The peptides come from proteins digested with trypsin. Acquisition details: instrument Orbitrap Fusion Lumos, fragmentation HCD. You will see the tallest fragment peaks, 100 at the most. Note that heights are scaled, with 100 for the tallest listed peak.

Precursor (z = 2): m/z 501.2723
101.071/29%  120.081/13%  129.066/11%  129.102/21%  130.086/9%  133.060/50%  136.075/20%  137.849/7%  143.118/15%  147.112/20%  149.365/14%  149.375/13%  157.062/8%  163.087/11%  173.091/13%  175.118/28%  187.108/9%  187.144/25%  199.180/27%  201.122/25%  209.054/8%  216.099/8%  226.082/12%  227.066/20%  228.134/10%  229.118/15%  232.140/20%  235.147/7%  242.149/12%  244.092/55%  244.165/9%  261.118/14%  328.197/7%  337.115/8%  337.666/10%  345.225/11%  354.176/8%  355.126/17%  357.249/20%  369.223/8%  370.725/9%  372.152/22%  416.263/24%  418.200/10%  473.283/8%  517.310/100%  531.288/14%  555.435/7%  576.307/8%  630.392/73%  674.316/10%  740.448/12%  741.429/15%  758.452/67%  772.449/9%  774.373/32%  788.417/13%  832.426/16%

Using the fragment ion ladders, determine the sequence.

With m/z 501.2723 and charge 2+, the precursor has a neutral mass of 1000.530 Da.

Series: y; read from: C-terminus; start: water plus a proton (19.018):
y1 175.118: +156.100 = R
y2 232.140: +57.022 = G
y3 345.225: +113.085 = L/I
y4 416.263: +71.038 = A
y5 517.310: +101.047 = T
y6 630.392: +113.082 = L/I
y7 758.452: +128.060 = Q
Remainder from the last y ion to MH+: 243.09 = a gap, perhaps D + Q, or E + N, or G + W

b ions in order from the N-terminus, measured from a proton (1.007):
b2 244.092: +243.085 = a gap, perhaps D + Q, or E + N, or G + W
b3 372.152: +128.060 = Q

The steps fix {243.085}QLTALGR, where a mass stands for residues that they leave open. L is written for L/I.

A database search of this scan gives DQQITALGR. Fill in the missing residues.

DQ weighs 243.086, for the gap of 243.085.
Whole peptide: calculated 1000.530 Da, measured 1000.530.

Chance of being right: 0.99
Matched peaks: y(5) = 517.310, y(6) = 630.392, y(7) = 758.452, b(2) = 244.092, imm(Q) = 101.071, y(1) = 175.118, y(4) = 416.263, b(3) = 372.152, y(2) = 232.140, b(2)-17 = 227.066, b(3)-17 = 355.126, y(7)-17 = 741.429, internal-TA = 173.091, internal-QI = 242.149, b(2)-18 = 226.082, y(7)-18 = 740.448, y(3) = 345.225, y(7)-18^2 = 370.725, a(2) = 216.099, y(3)-17 = 328.197